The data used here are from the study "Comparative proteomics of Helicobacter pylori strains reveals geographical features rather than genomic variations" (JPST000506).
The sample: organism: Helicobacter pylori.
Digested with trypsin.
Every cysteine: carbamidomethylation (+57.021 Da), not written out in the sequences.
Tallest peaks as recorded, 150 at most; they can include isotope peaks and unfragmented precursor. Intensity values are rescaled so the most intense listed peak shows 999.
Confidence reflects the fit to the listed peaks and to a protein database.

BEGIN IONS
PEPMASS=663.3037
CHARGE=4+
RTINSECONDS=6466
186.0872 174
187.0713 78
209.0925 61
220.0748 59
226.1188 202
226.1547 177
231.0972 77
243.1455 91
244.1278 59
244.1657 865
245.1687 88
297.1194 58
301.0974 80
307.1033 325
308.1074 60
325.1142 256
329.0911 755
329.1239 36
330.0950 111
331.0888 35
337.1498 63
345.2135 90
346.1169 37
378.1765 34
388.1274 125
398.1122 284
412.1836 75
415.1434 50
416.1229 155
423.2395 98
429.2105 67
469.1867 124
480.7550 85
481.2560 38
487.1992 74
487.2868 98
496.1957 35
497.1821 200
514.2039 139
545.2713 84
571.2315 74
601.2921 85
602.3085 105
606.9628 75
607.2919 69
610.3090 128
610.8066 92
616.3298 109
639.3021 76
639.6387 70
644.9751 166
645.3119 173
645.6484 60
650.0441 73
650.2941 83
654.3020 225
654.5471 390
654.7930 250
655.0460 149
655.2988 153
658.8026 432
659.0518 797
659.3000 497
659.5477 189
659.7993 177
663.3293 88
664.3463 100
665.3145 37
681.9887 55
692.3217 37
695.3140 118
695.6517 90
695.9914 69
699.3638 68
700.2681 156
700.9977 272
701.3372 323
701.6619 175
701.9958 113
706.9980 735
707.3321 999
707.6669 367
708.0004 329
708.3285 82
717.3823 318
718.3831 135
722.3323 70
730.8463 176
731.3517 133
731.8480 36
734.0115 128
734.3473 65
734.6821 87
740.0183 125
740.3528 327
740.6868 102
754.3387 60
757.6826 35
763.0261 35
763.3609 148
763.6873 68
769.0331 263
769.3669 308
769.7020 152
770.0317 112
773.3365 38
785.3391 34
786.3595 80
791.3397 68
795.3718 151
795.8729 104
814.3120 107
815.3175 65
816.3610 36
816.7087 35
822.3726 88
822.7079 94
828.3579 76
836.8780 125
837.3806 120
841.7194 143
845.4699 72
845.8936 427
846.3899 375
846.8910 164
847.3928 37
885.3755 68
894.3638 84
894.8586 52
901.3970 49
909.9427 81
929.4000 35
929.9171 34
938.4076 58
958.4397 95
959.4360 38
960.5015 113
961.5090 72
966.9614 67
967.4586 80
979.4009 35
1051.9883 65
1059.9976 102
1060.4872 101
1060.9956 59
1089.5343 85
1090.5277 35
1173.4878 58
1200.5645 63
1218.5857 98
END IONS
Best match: QGCSVGENKTENQEEDKTEATAPK - almost certain
PTMs: only the fixed ones
Elemental formula: C105H172N32O46S
Calculated monoisotopic mass: 2649.1824 Da
Error: +1.2 ppm
Bond coverage: 17 of 23
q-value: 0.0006
Protein's organism: Helicobacter pylori
Order not fixed by the main ion series: Q1-G2, G6-E7, N12-Q13, A20-A22, P23-K24
Ion assignments:
244.1657: y2
487.2868: y5
616.3298: y6
717.3823: y7
845.4699: y8
423.2395: y8++
960.5015: y9
480.7550: y9++
1089.5343: y10
545.2713: y10++
1218.5857: y11
730.8463: y13++
795.3718: y14++
845.8936: y15++
909.9427: y16++
606.9628: y16+++
966.9614: y17++
644.9751: y17+++
1059.9976: y19++
706.9980: y19+++
740.0183: y20+++
769.0331: y21+++
822.3726: y22+++
186.0872: b2
346.1169: b3
226.1547: y2-H2O
699.3638: y7-H2O
1200.5645: y11-H2O
601.2921: y11-NH3++
665.3145: y12-NH3++
722.3323: y13-NH3++
786.3595: y14-H2O++
836.8780: y15-H2O++
958.4397: y17-NH3++
329.0911: b3-NH3
415.1434: b4-H2O
416.1229: b4-NH3
514.2039: b5-H2O
571.2315: b6-H2O
700.2681: b7-H2O
814.3120: b8-H2O
1173.4878: b11-NH3
894.3638: b16-H2O++
658.8026: p-H2O++++
659.0518: p-NH3++++
187.0713: internal-GE
231.0972: internal-TE
243.1455: internal-NK
244.1278: internal-DK
429.2105: internal-GENK
245.1687: y2 isotope
330.0950: b3-NH3 isotope
481.2560: y9++ isotope
607.2919: y16+++ isotope
645.3119: y17+++ isotope
645.6484: y17+++ 2nd isotope
659.3000: p-NH3++++ isotope
659.5477: p-NH3++++ 2nd isotope
659.7993: p-NH3++++ 3rd isotope
707.3321: y19+++ isotope
707.6669: y19+++ 2nd isotope
708.0004: y19+++ 3rd isotope
718.3831: y7 isotope
731.3517: y13++ isotope
731.8480: y13++ 2nd isotope
740.3528: y20+++ isotope
740.6868: y20+++ 2nd isotope
769.3669: y21+++ isotope
769.7020: y21+++ 2nd isotope
770.0317: y21+++ 3rd isotope
795.8729: y14++ isotope
815.3175: b8-H2O isotope
822.7079: y22+++ isotope
837.3806: y15-H2O++ isotope
846.3899: y15++ isotope
846.8910: y15++ 2nd isotope
847.3928: y15++ 3rd isotope
894.8586: b16-H2O++ isotope
961.5090: y9 isotope
967.4586: y17++ isotope